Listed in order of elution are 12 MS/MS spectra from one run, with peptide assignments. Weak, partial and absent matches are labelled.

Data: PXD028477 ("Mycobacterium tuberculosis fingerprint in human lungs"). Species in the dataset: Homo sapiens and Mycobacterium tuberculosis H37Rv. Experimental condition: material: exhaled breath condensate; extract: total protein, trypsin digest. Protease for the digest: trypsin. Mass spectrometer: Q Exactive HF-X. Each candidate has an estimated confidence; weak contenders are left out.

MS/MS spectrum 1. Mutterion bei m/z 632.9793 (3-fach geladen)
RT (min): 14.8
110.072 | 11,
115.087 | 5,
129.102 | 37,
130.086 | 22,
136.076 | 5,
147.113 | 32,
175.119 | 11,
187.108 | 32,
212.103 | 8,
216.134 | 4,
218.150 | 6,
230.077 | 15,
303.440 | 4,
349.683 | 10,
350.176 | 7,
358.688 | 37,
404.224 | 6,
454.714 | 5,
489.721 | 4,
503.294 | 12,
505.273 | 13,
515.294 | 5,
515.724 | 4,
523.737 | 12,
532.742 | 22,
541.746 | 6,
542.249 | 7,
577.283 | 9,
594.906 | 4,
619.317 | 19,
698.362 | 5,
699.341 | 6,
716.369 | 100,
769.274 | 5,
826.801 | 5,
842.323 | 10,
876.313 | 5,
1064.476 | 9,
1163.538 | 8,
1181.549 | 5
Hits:
- DNLQHK[Carbamidomethyl]DSSVPNTGTAR (40%)
- DNLQH[Carbamidomethyl]KDSSVPNTGTAR (25%)
- anything else (35%)
Peak labels, assuming the first: {"y1+": 175.12, "y4+": 404.22, "y5+": 505.27, "y6+": 619.32, "y7+": 716.37, "y7++": 358.69, "b2+": 230.08, "b7++": 454.71, "b9++": 541.75, "b10+": 1181.55, "y7-H2O+": 698.36, "y7-NH3+": 699.34, "y7-H2O++": 349.68, "y7-NH3++": 350.18, "b8-NH3++": 489.72, "b9-H2O+": 1064.48, "b9-H2O++": 532.74, "b10-H2O+": 1163.54, "internal SV": 187.11, "internal PN": 212.10, "imm. H": 110.07, "b9++ isotope": 542.25}

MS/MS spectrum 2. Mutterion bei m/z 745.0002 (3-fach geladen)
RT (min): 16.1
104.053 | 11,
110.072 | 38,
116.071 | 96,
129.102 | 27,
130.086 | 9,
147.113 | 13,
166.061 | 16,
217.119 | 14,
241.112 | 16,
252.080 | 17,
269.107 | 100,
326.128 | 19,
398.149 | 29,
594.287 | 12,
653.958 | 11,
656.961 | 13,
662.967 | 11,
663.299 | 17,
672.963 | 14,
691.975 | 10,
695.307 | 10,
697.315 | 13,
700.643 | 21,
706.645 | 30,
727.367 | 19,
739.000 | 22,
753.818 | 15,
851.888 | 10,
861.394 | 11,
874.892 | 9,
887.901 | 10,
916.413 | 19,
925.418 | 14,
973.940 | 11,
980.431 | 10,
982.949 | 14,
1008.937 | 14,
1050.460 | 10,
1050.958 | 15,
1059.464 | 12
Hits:
- MHEGDEGPGHHHK[Carbamidomethyl]PGLGEGTP (10%)
- MHEGDEGPGH[Carbamidomethyl]HHKPGLGEGTP (10%)
- MHEGDEGPGHH[Carbamidomethyl]HKPGLGEGTP (5%)
- MHEGDEGPGHHH[Carbamidomethyl]KPGLGEGTP (5%)
- anything else (70%)
Peak labels, assuming the first: {"y1+": 116.07, "y2+": 217.12, "y8+": 727.37, "y19++": 982.95, "b2+": 269.11, "b3+": 398.15, "b13++": 753.82, "b18++": 980.43, "b19++": 1008.94, "b20++": 1059.46, "y19-H2O++": 973.94, "b20-H2O++": 1050.46, "b20-NH3++": 1050.96, "a2+": 241.11, "precursor-H2O+++": 739.00, "imm. M": 104.05, "imm. H": 110.07}

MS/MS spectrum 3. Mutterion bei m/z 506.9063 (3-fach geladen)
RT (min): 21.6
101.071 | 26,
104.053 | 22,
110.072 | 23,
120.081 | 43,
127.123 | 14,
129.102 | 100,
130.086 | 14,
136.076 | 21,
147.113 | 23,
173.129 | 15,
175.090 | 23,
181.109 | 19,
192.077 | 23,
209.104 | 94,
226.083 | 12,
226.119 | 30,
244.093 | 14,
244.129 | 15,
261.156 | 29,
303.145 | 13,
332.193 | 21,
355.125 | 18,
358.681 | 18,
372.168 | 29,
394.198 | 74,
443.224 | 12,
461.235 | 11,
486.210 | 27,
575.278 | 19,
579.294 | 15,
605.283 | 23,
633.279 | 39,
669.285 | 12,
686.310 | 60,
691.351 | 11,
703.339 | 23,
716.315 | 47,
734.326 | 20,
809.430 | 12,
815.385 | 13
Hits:
- AHYGGFTVQ[Ammonia-loss]NEANK (70%)
- anything else (30%)
Peak labels: {"y1+": 147.11, "y2+": 261.16, "y3+": 332.19, "y4+": 461.24, "y5+": 575.28, "y6+": 686.31, "b2+": 209.10, "b3+": 372.17, "b5+": 486.21, "b6+": 633.28, "b7+": 734.33, "y1-H2O+": 129.10, "y1-NH3+": 130.09, "y2-NH3+": 244.13, "y4-H2O+": 443.22, "y6-NH3+": 669.29, "b7-H2O+": 716.32, "b8-H2O+": 815.39, "a2+": 181.11, "a6+": 605.28, "internal Q[Ammonia-loss]N": 226.08, "internal NE": 244.09, "internal Q[Ammonia-loss]NE": 355.13, "imm. H": 110.07, "imm. F": 120.08, "imm. Y": 136.08}

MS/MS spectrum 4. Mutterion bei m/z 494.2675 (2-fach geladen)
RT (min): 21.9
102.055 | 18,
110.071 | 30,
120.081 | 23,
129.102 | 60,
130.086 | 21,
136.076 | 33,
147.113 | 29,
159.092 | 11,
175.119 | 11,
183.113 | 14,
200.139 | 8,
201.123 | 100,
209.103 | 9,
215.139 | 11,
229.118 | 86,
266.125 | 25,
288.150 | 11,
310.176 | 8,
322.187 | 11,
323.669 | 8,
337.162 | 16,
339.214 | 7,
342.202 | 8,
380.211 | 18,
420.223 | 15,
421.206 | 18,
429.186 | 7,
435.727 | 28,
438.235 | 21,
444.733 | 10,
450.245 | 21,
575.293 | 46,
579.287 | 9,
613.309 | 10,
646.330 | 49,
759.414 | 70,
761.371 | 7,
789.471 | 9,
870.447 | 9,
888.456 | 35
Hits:
- VELAHQYK (99%)
From protein: Apolipoprotein B-100 (APOB, P04114)
Residues the ladder does not order: none
Peak labels: {"y1+": 147.11, "y2+": 310.18, "y3+": 438.24, "y4+": 575.29, "y4++": 288.15, "y5+": 646.33, "y5++": 323.67, "y6+": 759.41, "y6++": 380.21, "y7+": 888.46, "y7++": 444.73, "b2+": 229.12, "b3+": 342.20, "y1-H2O+": 129.10, "y1-NH3+": 130.09, "y3-H2O+": 420.22, "y7-H2O+": 870.45, "y7-H2O++": 435.73, "a2+": 201.12, "internal AH": 209.10, "internal HQ": 266.13, "internal LAH": 322.19, "internal AHQ": 337.16, "internal HQY": 429.19, "internal LAHQ": 450.25, "imm. E": 102.06, "imm. H": 110.07, "imm. Y": 136.08}

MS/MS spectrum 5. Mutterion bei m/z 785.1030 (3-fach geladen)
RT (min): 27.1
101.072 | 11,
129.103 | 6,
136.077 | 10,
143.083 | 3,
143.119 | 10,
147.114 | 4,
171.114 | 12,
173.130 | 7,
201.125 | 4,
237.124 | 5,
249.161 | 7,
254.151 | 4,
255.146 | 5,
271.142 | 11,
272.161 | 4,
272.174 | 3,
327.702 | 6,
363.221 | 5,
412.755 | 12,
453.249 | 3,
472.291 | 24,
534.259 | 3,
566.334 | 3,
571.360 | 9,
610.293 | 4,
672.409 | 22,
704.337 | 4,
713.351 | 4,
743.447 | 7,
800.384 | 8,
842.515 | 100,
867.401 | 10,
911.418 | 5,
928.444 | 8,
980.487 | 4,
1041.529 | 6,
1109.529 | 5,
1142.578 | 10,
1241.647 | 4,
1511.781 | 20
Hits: unassigned

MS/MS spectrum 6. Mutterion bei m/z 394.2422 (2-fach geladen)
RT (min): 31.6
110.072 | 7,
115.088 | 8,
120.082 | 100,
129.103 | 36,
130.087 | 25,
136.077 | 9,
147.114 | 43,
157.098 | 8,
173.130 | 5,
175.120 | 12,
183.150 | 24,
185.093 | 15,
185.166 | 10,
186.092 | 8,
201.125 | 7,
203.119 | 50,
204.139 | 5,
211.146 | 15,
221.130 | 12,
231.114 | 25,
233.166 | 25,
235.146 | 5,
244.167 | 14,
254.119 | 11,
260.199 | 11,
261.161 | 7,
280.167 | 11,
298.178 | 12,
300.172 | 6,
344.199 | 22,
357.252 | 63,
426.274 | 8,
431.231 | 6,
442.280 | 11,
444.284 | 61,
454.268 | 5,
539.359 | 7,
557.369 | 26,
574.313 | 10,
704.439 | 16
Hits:
- T[Dehydrated]FISPIK (90%)
From protein: Complement C3 (C3, P01024)
Residues the ladder does not order: none
Peak labels: {"y1+": 147.11, "y2+": 260.20, "y3+": 357.25, "y4+": 444.28, "y5+": 557.37, "y6+": 704.44, "b2+": 231.11, "b3+": 344.20, "b4+": 431.23, "y1-H2O+": 129.10, "y1-NH3+": 130.09, "y4-H2O+": 426.27, "y5-H2O+": 539.36, "a2+": 203.12, "internal SP-CO": 157.10, "internal IS-CO": 173.13, "internal PI-CO": 183.15, "internal SP": 185.09, "internal IS": 201.13, "internal PI": 211.15, "internal FI-CO": 233.17, "internal FI": 261.16, "internal ISP-H2O": 280.17, "internal ISP": 298.18, "imm. F": 120.08}

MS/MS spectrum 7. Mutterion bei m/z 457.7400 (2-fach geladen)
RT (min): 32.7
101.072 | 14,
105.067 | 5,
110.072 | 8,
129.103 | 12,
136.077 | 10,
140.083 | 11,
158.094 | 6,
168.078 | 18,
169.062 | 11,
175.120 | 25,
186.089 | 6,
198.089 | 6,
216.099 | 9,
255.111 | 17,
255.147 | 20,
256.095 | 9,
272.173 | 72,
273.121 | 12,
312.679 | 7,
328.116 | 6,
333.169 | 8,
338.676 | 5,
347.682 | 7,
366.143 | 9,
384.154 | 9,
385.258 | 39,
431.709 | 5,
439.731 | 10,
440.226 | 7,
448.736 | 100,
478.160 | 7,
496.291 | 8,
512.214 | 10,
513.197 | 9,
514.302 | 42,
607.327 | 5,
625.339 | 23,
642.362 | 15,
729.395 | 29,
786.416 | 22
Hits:
- QGSQELPR (99%)
Residues the ladder does not order: none
Peak labels: {"y1+": 175.12, "y2+": 272.17, "y3+": 385.26, "y4+": 514.30, "y5+": 642.36, "y6+": 729.40, "y7+": 786.42, "b2+": 186.09, "b3+": 273.12, "y2-NH3+": 255.15, "y4-H2O+": 496.29, "y5-NH3+": 625.34, "y5-H2O++": 312.68, "b2-H2O+": 168.08, "b2-NH3+": 169.06, "b3-H2O+": 255.11, "b3-NH3+": 256.10, "b4-NH3+": 384.15, "b5-H2O+": 512.21, "b5-NH3+": 513.20, "a1+": 101.07, "a2+": 158.09, "precursor-H2O++": 448.74, "internal SQ-H2O": 198.09, "internal SQ": 216.10}

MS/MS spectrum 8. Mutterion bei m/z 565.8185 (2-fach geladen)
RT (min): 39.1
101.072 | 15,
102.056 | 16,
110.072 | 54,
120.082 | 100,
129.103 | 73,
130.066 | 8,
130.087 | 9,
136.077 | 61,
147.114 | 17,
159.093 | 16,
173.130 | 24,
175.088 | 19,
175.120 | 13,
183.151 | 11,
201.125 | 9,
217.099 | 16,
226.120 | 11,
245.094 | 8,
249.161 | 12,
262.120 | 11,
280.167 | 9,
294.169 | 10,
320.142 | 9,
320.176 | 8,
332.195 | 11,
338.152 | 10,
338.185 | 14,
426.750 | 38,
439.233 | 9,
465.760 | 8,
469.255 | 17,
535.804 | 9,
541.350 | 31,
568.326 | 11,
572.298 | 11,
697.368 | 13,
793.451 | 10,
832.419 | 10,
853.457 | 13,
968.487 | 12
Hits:
- SLHTLFGDKL (40%)
- anything else (60%)
Peak labels: {"y7+": 793.45, "y8++": 465.76, "b2+": 201.13, "b3+": 338.19, "b4+": 439.23, "b3-H2O+": 320.18, "a2+": 173.13, "imm. H": 110.07, "imm. F": 120.08}

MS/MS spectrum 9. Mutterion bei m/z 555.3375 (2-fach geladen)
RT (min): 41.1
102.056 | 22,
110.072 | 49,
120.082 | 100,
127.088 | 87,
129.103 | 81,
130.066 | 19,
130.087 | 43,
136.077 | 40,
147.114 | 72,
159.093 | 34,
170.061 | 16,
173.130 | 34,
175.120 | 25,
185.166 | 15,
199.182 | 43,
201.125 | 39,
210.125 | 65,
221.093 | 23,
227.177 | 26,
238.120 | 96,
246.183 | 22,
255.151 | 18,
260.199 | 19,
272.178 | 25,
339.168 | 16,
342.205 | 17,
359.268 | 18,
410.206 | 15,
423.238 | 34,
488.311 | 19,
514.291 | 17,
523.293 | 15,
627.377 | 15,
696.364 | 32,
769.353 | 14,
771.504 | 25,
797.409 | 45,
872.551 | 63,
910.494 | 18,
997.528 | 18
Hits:
- SHGKIVELVK (99%)
From protein: Alpha-1-antiproteinase (SERPINA1, P34955)
Residues the ladder does not order: S1-V6
Peak labels: {"y1+": 147.11, "y2+": 246.18, "y3+": 359.27, "y4+": 488.31, "y1-H2O+": 129.10, "y1-NH3+": 130.09, "imm. E": 102.06, "imm. H": 110.07}

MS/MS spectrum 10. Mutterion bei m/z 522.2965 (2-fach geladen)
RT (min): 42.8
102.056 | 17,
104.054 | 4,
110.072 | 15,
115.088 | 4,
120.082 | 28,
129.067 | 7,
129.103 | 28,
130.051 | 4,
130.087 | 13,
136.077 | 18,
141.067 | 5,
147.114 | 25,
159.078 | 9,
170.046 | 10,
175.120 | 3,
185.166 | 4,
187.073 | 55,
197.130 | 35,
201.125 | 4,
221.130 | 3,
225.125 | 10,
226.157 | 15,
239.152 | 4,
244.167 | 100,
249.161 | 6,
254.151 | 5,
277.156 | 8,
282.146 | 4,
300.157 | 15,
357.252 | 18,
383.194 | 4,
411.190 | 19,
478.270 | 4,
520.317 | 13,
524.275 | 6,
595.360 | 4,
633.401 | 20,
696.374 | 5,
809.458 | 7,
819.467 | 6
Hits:
- E[Dehydrated]IGELYLPK (70%)
- EIGE[Dehydrated]LYLPK (15%)
- anything else (15%)
From protein: Alpha-1-antichymotrypsin (SERPINA3, P01011)
Peak labels, assuming the first: {"y1+": 147.11, "y2+": 244.17, "y3+": 357.25, "y4+": 520.32, "y5+": 633.40, "y7+": 819.47, "b2+": 225.13, "b3+": 282.15, "b4+": 411.19, "b5+": 524.28, "y1-H2O+": 129.10, "y1-NH3+": 130.09, "y2-H2O+": 226.16, "a2+": 197.13, "a3+": 254.15, "a4+": 383.19, "internal GE-CO": 159.08, "internal GE": 187.07, "internal LY-CO": 249.16, "internal LY": 277.16, "internal IGE": 300.16, "imm. E": 102.06, "imm. Y": 136.08}

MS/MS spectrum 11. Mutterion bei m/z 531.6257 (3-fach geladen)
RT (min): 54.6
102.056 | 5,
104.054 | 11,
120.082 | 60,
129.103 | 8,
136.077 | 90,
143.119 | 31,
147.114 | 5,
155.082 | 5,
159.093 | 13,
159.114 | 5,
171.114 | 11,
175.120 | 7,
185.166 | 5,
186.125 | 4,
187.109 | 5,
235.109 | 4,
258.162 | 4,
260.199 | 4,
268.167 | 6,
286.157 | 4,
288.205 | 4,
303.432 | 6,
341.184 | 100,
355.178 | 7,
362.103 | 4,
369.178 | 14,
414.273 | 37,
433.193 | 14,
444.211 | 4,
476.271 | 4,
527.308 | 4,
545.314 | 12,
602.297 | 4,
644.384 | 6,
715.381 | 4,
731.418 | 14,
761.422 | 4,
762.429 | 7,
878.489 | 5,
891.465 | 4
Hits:
- WK[Carbamidomethyl]ETLFSVMPGLK (50%)
- [Carbamidomethyl]-WKETLFSVMPGLK (20%)
- anything else (30%)
Peak labels, assuming the first: {"y1+": 147.11, "y2+": 260.20, "y3++": 159.11, "y4+": 414.27, "y5+": 545.31, "y6+": 644.38, "y7+": 731.42, "y8+": 878.49, "b4+": 602.30, "b5+": 715.38, "y1-H2O+": 129.10, "b2-NH3+": 355.18, "internal PGL": 268.17, "imm. E": 102.06, "imm. M": 104.05, "imm. F": 120.08, "imm. W": 159.09}

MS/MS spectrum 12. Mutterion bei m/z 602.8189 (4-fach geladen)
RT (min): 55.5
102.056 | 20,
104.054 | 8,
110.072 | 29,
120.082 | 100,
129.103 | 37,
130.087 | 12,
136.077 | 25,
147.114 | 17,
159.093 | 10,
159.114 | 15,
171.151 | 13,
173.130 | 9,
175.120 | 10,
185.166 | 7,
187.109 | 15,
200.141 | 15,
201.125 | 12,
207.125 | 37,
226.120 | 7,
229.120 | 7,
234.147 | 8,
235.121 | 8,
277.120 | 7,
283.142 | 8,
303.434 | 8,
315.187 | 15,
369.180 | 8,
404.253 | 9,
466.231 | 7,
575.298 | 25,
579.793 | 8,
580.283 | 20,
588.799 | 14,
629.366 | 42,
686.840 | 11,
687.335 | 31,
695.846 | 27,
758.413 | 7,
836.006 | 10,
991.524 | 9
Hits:
- QLVH[Carbamidomethyl]HFEIDVDIFEPQGISK (15%)
- QLVHH[Carbamidomethyl]FEIDVDIFEPQGISK (15%)
- anything else (70%)
Peak labels, assuming the first: {"y1+": 147.11, "y2+": 234.15, "y4+": 404.25, "y6+": 629.37, "y6++": 315.19, "y7+": 758.41, "b9++": 588.80, "b11++": 695.85, "y1-H2O+": 129.10, "y1-NH3+": 130.09, "b7-NH3++": 466.23, "b9-H2O++": 579.79, "b9-NH3++": 580.28, "b11-H2O++": 686.84, "b11-NH3++": 687.34, "internal IS-CO": 173.13, "internal IS": 201.13, "internal PQ": 226.12, "internal ID": 229.12, "internal FE": 277.12, "internal PQG": 283.14, "imm. E": 102.06, "imm. H": 110.07, "imm. F": 120.08}